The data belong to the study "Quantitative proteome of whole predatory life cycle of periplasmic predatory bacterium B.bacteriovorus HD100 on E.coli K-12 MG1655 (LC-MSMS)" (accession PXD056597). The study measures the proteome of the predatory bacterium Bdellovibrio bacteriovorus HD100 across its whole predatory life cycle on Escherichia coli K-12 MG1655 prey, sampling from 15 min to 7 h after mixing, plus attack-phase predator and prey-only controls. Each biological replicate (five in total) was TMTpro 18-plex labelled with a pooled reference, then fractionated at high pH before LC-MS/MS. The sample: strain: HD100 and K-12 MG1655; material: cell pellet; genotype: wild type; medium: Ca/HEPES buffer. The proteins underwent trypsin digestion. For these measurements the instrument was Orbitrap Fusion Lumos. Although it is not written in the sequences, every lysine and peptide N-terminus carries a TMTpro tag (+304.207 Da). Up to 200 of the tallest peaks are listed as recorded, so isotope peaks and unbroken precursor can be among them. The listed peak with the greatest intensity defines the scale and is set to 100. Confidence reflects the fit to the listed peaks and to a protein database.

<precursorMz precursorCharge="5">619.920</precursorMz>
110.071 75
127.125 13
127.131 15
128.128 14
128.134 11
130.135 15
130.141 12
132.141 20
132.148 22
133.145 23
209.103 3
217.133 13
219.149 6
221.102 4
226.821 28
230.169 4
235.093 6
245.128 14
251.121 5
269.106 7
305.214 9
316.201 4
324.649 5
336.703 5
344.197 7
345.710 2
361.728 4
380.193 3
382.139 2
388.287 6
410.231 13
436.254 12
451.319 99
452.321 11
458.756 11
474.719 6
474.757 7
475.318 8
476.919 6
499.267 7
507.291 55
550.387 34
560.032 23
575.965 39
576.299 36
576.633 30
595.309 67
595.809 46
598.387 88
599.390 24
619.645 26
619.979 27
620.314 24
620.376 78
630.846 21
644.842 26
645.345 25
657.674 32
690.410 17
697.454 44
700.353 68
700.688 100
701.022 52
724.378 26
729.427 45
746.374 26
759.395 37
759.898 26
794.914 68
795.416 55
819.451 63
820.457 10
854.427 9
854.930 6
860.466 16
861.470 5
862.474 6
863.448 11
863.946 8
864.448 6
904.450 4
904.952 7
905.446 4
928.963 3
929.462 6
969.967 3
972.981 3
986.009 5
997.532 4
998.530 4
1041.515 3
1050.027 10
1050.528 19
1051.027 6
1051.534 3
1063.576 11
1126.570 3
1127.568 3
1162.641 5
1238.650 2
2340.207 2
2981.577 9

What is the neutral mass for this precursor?
The neutral mass is 3094.564 Da, from (m/z − 1.00728) × 5.

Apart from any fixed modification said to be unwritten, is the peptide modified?
Negative.

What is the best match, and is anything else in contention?
VGSRDESPGVTGAAHMLEHMMFK [confident]

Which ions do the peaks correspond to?
110.071 [imm H] | 127.125 [reporter ion] | 127.131 [reporter ion] | 128.128 [reporter ion] | 128.134 [reporter ion] | 130.135 [reporter ion] | 130.141 [reporter ion] | 132.141 [reporter ion] | 132.148 [reporter ion] | 133.145 [reporter ion] | 209.103 [internal AH] | 269.106 [internal HM] | 305.214 [tag ion] | 380.193 [internal LEH] | 410.231 [b5^2] | 451.319 [y1] | 452.321 [y1 M+1] | 474.757 [b6^2] | 499.267 [y5^2] | 575.965 [b15^3] | 576.299 [b15^3 M+1] | 576.633 [b15^3 M+2] | 595.309 [b9^2] | 595.809 [b9^2 M+1] | 598.387 [y2] | 599.390 [y2 M+1] | 644.842 [b10^2] | 645.345 [b10^2 M+1] | 700.353 [b18^3] | 700.688 [b18^3 M+1] | 701.022 [b18^3 M+2] | 729.427 [y3] | 759.395 [b13^2] | 759.898 [b13^2 M+1] | 794.914 [b14^2] | 795.416 [b14^2 M+1] | 860.466 [y4] | 861.470 [y4 M+1] | 863.448 [b15^2] | 863.946 [b15^2 M+1] | 864.448 [b15^2 M+2] | 904.450 [y13^2] | 904.952 [y13^2 M+1] | 905.446 [y13^2 M+2] | 928.963 [b16^2] | 929.462 [b16^2 M+1] | 997.532 [y5] | 998.530 [y5 M+1] | 1041.515 [b18-NH3^2] | 1050.027 [b18^2] | 1050.528 [b18^2 M+1] | 1051.027 [b18^2 M+2] | 1051.534 [b18^2 M+3] | 1126.570 [y6] | 1127.568 [y6 M+1]
Likely co-fragmented peptide: GISQEPFVFVK (3+), giving 475.318 [b2] | 550.387 [y2] | 690.410 [b4] | 697.454 [y3] | 819.451 [b5] | 1063.576 [b7] | 1162.641 [b8]